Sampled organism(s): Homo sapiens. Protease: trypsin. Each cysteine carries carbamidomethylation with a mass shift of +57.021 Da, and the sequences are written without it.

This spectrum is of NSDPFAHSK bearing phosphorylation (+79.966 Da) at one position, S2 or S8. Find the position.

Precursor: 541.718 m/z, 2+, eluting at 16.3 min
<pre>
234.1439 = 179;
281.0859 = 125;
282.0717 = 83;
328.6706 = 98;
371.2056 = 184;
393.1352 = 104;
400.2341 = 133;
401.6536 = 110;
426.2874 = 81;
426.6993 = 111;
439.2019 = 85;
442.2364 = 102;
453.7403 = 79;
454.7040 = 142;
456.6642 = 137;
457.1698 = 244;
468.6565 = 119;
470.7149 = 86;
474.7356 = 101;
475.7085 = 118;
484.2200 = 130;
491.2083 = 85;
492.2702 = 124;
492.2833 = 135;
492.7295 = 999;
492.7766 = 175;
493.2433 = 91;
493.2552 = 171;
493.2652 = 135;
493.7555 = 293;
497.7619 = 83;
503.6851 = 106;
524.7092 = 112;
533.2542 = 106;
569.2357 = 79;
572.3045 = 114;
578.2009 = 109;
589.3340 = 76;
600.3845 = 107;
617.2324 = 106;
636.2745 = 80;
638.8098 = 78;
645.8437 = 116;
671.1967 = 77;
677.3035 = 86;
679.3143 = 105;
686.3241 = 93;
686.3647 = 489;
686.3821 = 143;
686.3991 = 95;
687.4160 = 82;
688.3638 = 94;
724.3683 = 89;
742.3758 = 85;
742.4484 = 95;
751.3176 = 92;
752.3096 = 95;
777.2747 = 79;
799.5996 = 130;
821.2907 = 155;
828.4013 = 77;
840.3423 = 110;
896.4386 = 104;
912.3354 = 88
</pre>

Ion(s) y2 at 234.1439, y3 at 371.2056 and y6 at 686.3647: match for S2, no match for S8. S2 is the site: NS(+79.97)DPFAHSK.

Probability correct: 99%
Matched peaks: 234.1439 y2, 371.2056 y3, 442.2364 y4, 686.3647 y6, 751.3176 b7-H3PO4, 492.7295 parent-H3PO4²⁺